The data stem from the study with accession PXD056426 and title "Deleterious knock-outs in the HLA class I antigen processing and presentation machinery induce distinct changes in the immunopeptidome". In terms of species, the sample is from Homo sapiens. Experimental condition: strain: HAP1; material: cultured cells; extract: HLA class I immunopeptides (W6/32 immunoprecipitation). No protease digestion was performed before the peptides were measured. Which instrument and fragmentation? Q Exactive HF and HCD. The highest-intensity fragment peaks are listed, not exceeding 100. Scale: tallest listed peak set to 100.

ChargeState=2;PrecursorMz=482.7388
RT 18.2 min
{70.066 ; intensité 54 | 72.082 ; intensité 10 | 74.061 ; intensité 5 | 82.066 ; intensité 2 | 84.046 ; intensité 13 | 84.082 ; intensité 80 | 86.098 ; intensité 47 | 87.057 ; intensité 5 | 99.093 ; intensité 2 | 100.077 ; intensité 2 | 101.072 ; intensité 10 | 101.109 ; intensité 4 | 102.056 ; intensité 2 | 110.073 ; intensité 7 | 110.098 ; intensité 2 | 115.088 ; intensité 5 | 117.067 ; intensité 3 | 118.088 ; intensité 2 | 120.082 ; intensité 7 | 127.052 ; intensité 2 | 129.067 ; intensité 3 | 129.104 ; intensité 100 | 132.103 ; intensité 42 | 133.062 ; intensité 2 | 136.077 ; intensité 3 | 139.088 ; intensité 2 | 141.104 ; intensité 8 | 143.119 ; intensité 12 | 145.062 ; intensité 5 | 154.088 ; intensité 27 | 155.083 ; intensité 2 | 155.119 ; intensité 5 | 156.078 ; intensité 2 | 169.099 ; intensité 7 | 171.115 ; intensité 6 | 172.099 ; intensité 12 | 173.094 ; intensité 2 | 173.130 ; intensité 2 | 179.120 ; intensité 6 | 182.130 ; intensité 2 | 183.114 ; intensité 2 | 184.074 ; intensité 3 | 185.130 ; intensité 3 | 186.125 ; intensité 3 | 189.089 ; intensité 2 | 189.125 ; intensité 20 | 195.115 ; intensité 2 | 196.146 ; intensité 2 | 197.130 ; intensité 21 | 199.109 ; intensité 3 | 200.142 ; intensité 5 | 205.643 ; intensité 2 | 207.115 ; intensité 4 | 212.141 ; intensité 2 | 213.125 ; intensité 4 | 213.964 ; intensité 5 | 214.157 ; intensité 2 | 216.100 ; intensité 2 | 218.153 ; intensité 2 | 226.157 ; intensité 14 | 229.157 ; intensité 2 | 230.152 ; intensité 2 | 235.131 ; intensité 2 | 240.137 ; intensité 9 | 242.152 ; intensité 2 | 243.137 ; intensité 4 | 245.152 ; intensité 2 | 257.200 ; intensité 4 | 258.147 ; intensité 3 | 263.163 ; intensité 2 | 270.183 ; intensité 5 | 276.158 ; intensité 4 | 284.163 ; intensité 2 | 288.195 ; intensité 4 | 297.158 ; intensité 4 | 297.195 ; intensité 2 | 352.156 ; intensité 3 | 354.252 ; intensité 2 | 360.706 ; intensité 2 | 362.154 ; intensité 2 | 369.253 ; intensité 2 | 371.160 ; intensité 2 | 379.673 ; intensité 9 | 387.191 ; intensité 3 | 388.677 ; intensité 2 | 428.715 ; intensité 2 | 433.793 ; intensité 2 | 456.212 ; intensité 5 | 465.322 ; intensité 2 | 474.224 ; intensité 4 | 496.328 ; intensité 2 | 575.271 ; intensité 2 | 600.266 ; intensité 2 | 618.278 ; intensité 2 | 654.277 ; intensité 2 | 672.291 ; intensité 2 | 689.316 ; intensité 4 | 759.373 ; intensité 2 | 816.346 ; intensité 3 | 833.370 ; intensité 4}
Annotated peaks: {"84.082": "K-NH3 immonium", "86.098": "L/I immonium", "132.103": "y1", "189.125": "y2", "84.046": "E-H2O immonium", "240.137": "b2-H2O", "379.673": "b7-H2O 2+", "171.115": "y2-H2O", "87.057": "N immonium", "74.061": "T immonium", "456.212": "b4-H2O", "474.224": "b4", "833.370": "b8", "101.109": "a1", "276.158": "y3", "689.316": "b6", "258.147": "b2", "816.346": "b8-NH3", "387.191": "b3", "102.056": "E immonium", "575.271": "b5", "230.152": "a2", "672.291": "b6-NH3", "388.677": "b7 2+"}
Peptide: KEESTNSGL
Reliability: 0.99
Modifications: none
Error: +12.6 ppm
Explained intensity: 38%
Bond coverage: 7 of 8
Organism: Homo sapiens
Neutral mass: 963.463 Da